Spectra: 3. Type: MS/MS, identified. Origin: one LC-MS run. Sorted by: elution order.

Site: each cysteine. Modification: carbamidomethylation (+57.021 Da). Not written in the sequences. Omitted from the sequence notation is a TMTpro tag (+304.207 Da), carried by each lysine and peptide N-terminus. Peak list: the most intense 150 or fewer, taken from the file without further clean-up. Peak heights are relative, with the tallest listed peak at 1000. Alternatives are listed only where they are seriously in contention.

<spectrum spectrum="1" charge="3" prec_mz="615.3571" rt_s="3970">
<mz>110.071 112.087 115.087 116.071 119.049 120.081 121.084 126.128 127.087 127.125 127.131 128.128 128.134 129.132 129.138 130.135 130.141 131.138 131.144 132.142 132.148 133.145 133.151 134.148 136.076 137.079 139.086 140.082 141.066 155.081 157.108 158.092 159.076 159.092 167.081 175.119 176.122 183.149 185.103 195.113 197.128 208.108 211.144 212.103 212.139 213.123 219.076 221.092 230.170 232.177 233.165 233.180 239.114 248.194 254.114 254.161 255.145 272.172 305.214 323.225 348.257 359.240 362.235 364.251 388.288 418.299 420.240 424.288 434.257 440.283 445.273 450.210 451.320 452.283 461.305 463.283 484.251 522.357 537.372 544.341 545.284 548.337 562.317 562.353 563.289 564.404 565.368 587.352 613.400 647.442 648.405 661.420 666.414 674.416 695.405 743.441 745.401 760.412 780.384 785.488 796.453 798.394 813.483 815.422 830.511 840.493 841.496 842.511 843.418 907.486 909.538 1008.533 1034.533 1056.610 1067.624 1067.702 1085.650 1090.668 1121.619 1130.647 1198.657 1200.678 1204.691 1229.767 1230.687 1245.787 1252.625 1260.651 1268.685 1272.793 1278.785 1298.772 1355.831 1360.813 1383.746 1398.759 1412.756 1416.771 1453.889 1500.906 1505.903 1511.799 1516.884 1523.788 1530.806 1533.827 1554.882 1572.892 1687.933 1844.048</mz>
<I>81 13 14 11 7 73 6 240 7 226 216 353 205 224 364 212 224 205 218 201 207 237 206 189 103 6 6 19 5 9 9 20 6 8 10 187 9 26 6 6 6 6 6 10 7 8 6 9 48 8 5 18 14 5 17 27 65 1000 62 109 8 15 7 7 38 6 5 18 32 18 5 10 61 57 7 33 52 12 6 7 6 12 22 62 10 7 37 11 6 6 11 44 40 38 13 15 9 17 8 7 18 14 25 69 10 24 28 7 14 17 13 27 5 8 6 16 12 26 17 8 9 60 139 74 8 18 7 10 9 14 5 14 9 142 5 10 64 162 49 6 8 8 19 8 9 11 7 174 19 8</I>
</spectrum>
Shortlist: {"FLTFKDPDPR": "firm"}
Chemical formula: C74[13C]14H136N16[15N]4O22; Calculated mass: 1843.0489 Da; Taxon: Rattus norvegicus
Assignments: Imm-R-NH3 112.087, Imm-F 120.081, Imm-F 13C 121.084, reporter ion 126.128, reporter ion 127.125, reporter ion 127.131, reporter ion 128.128, reporter ion 128.134, reporter ion 129.132, reporter ion 129.138, reporter ion 130.135, reporter ion 130.141, reporter ion 131.138, reporter ion 131.144, reporter ion 132.142, reporter ion 132.148, reporter ion 133.145, reporter ion 133.151, reporter ion 134.148, y1-H2O 157.108, y1-NH3 158.092, y1 175.119, y1 13C 176.122, y2-H2O 254.161, y2-NH3 255.145, y2 272.172, tag ion 305.214, a1 424.288, b1 452.283, y4 484.251, a2 537.372, KD internal 548.337, b2 565.368, b3-H2O 648.405, b3 666.414, FKD internal 695.405, KDPD internal 760.412, a4 785.488, TFKD internal 796.453, b4 813.483, b5 1245.787, b6 1360.813, b8-H2O 1554.882, b8 1572.892, parent 1844.048

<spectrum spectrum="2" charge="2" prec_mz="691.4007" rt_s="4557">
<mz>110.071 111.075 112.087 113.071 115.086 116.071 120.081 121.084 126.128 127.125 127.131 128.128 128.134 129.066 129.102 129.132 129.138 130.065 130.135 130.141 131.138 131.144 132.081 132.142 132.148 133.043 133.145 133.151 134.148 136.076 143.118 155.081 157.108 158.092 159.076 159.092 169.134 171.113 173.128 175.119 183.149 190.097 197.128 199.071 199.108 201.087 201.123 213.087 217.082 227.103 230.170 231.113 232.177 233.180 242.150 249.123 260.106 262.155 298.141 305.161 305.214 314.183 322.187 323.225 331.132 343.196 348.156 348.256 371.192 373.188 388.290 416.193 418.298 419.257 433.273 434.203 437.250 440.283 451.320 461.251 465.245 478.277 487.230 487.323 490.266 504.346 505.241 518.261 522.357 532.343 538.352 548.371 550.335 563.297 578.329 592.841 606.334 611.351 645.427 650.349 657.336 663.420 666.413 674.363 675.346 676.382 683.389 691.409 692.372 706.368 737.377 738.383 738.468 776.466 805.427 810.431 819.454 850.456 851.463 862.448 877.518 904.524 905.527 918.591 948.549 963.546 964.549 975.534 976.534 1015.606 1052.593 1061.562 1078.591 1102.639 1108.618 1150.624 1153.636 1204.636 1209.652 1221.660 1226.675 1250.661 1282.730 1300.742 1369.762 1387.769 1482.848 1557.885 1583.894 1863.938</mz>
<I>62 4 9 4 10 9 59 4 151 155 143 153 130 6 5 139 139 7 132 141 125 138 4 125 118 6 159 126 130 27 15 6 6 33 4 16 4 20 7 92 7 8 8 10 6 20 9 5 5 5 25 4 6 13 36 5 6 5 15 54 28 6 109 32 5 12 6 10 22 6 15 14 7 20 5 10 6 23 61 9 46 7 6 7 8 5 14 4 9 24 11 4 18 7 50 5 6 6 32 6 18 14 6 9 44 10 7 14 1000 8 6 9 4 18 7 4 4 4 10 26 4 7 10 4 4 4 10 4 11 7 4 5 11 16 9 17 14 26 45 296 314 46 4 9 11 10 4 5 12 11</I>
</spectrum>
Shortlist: {"NIIMQFGVR": "good"}
Chemical formula: C56[13C]7H105N15[15N]2O15S; Calculated mass: 1380.7872 Da
Assignments: Imm-R-NH3 112.087, Imm-F 120.081, Imm-F 13C 121.084, reporter ion 126.128, reporter ion 127.125, reporter ion 127.131, reporter ion 128.128, reporter ion 128.134, reporter ion 129.132, reporter ion 129.138, reporter ion 130.135, reporter ion 130.141, reporter ion 131.138, reporter ion 131.144, reporter ion 132.142, reporter ion 132.148, reporter ion 133.145, reporter ion 133.151, reporter ion 134.148, y1-H2O 157.108, y1-NH3 158.092, y1 175.119, tag ion 305.214, y3-NH3 314.183, b1 419.257, y4-NH3 461.251, y4 478.277, a2 504.346, b2 532.343, y5 606.334, b3 645.427, y6 737.377, b4 776.466, y7 850.456, b5 904.524, y8 963.546, b7 1108.618

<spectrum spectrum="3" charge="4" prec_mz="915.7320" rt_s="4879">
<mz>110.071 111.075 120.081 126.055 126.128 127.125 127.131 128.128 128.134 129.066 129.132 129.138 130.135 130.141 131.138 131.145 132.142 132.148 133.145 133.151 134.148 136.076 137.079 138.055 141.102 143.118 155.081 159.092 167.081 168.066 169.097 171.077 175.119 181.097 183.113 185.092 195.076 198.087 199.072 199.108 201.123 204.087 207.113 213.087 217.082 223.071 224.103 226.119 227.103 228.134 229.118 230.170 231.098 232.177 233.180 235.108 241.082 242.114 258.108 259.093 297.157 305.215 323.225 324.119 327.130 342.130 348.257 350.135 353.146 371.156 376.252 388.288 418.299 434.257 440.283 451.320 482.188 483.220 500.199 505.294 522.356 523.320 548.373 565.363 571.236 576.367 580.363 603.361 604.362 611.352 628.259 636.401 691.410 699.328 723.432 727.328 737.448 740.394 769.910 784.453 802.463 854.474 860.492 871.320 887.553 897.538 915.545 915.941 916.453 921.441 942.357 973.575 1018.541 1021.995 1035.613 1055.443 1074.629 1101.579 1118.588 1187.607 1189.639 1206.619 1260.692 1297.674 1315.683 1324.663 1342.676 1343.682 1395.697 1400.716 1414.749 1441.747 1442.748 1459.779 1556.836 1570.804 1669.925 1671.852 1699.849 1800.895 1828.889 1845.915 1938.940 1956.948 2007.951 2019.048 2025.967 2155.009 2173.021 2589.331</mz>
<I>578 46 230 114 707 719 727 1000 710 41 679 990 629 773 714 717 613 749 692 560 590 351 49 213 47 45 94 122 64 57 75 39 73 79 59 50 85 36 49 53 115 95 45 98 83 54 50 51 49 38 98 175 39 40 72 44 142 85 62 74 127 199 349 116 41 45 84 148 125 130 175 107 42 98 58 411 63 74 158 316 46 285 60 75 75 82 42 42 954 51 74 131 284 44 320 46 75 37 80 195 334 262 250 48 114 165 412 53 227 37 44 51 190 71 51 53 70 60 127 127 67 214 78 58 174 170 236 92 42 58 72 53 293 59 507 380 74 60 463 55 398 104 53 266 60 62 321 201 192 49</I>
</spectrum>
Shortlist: {"EAVPTLPGSEEAGVSFDLPAQADTLHSANK": "firm"}
Chemical formula: C148[13C]14H257N37[15N]4O54; Calculated mass: 3658.8976 Da
Assignments: Imm-H 110.071, Imm-H 13C 111.075, Imm-F 120.081, reporter ion 126.128, reporter ion 127.125, reporter ion 127.131, reporter ion 128.128, reporter ion 128.134, reporter ion 129.132, reporter ion 129.138, reporter ion 130.135, reporter ion 130.141, reporter ion 131.138, reporter ion 131.145, reporter ion 132.142, reporter ion 132.148, reporter ion 133.145, reporter ion 133.151, reporter ion 134.148, PGS-H2O internal 224.103, AGV internal 228.134, PGS internal 242.114, EAG internal 258.108, PAQ internal 297.157, tag ion 305.215, SFD internal 350.135, PGSE internal 371.156, b1 434.257, y1 451.320, PAQAD internal 483.220, PGSEE internal 500.199, b2 505.294, y2 565.363, PGSEEA internal 571.236, a3 576.367, b3 604.362, y3 636.401, y4 723.432, y12-H2O(2+) 769.910, b5-H2O 784.453, b5 802.463, y5 860.492, b6-H2O 897.538, y6 973.575, y7 1074.629, y9 1260.692, y23(2+) 1324.663, b11 1414.749, y11-NH3 1442.748, y11 1459.779, y12 1556.836, y13 1669.925, y16 2019.048

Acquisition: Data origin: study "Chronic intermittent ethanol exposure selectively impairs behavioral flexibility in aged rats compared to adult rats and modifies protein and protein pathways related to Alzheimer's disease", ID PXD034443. The sample under study is from Rattus norvegicus. Digestion: trypsin. Which instrument? Q Exactive HF.